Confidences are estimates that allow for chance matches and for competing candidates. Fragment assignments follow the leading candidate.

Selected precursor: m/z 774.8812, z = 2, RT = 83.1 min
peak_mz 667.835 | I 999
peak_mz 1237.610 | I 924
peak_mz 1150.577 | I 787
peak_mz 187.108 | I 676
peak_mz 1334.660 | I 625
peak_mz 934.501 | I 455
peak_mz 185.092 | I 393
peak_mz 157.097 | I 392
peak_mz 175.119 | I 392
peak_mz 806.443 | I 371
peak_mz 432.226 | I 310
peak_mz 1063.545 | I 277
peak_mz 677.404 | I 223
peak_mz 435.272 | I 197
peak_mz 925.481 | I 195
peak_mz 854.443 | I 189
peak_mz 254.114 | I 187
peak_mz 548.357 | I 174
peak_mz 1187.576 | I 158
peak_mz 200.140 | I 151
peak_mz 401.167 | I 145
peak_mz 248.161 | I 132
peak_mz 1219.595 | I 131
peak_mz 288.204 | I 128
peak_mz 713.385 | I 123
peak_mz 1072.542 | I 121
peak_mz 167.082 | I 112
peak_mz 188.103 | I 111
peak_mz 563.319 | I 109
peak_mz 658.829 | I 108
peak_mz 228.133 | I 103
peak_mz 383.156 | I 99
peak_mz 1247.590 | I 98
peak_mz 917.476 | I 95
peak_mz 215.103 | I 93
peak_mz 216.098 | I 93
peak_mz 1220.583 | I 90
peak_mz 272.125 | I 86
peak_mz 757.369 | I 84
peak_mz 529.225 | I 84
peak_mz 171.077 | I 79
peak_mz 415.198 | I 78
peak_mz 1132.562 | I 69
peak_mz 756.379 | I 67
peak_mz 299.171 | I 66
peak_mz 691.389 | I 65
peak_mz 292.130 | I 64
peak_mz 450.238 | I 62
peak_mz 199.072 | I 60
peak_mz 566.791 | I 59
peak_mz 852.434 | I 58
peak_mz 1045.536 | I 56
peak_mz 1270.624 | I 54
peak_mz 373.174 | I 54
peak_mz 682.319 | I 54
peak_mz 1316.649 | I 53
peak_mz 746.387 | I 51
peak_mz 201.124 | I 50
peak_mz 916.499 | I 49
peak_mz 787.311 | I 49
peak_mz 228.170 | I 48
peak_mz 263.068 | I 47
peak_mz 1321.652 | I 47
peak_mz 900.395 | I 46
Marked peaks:
175.119,y1 +R
288.204,y2 +I
435.272,y3 +F
548.357,y4 +L
677.404,y5 +E
806.443,y6 +E
934.501,y7 +Q
1063.545,y8 +E
1150.577,y9 +S
1237.610,y10 +S
1334.660,y11 +P
667.835,y11^2+
215.103,b2 +DV
916.499,y7-H2O
917.476,y7-NH3
1045.536,y8-H2O
1132.562,y9-H2O
566.791,y9-H2O^2+
1219.595,y10-H2O
1220.583,y10-NH3
1316.649,y11-H2O
658.829,y11-H2O^2+
187.108,a2
157.097,PS-CO internal
167.082,PS-H2O internal
185.092,PS internal
254.114,PSS-H2O internal
272.125,PSS internal
401.167,PSSE internal
529.225,PSSEQ internal
Ranked matches:
#1 DVPSSEQEELFIR	99%
Modifications: none | Intensity explained: 73% | Cleavages seen: 11 of 12 | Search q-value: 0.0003 | Measured neutral mass: 1547.748 Da

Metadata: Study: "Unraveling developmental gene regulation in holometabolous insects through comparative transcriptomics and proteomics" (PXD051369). In terms of species, the sample is from Bombyx mori. Recorded for this sample: material: whole animal; time: pupa, day 3 post-pupation; stage: pupa. The digesting enzyme was trypsin. Instrument: Orbitrap Exploris 480 (fragmentation by HCD).